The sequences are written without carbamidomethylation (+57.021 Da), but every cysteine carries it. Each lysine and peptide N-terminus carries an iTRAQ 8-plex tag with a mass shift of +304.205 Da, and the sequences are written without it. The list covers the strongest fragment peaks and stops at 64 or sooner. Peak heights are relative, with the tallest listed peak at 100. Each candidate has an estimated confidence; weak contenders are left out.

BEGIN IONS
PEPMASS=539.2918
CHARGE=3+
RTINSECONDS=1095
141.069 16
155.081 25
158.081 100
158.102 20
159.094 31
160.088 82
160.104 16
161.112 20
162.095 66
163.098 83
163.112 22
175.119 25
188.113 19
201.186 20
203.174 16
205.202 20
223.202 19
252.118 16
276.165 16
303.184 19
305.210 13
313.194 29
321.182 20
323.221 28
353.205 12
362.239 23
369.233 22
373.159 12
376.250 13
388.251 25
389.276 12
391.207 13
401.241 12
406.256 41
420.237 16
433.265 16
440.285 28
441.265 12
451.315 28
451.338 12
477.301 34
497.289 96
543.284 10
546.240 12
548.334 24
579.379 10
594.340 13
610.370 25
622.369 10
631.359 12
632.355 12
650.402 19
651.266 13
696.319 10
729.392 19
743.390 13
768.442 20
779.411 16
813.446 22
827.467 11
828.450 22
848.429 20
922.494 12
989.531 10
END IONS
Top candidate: TAAQGDASLGAPPR 0.99
Monoisotopic mass: 1614.8632 Da
Mass error: -6.0 ppm
Matched intensity: 19%
Cleavages seen: 7 of 13
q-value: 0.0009
Source protein: Tenascin XB (TNXB, A0ABI7YZP1)
Position in protein: 1916-1929
Observed mass: 1614.854 Da
What each peak is:
* 175.119 = y1
* 497.289 = y5
* 610.370 = y6
* 768.442 = y8
* 406.256 = b1
* 477.301 = b2
* 548.334 = b3
* 848.429 = b6

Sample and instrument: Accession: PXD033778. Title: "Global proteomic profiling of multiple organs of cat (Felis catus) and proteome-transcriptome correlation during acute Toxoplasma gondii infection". The sample was sourced from Felis catus. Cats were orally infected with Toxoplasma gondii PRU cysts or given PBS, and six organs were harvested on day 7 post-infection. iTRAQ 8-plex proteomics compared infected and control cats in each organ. Experimental condition: time: 7 days post-infection. Digestion of the proteins employed trypsin. Measured on TripleTOF 5600.